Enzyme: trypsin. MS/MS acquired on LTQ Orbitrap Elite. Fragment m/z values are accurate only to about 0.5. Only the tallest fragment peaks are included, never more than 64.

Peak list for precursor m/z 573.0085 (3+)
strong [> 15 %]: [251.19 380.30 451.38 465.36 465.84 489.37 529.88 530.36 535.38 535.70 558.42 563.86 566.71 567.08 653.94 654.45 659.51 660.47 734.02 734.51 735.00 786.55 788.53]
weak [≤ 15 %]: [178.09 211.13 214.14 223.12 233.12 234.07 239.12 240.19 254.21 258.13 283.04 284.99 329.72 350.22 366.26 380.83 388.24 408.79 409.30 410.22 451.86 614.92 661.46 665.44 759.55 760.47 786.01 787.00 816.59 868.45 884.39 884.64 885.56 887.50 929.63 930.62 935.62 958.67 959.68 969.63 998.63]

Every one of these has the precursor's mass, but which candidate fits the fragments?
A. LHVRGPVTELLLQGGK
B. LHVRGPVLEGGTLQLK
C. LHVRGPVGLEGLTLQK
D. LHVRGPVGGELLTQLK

C, LHVRGPVGLEGLTLQK. b and y ions matched in the spectrum: 9 for A, 14 for B, 21 for C and 16 for D.

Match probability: 99%
What each peak is: 223.12 is a2+, 251.19 is b2+, 258.13 is y2-NH3+, 350.22 is b3+, 380.30 is b7++, 388.24 is y3+, 408.79 is b8++, 451.38 is y8++, 465.36 is b9++, 489.37 is y4+, 535.70 is y15+++, 558.42 is b11++, 567.08 is precursor-H2O+++, 614.92 is b12++, 659.51 is y6+, 665.44 is b13++, 734.02 is y14++, 759.55 is b7+, 786.01 is b15++, 788.53 is y7+, 816.59 is b8+, 884.64 is y8-NH3+, 929.63 is b9+, 958.67 is y9+, 959.68 is y9+ 13C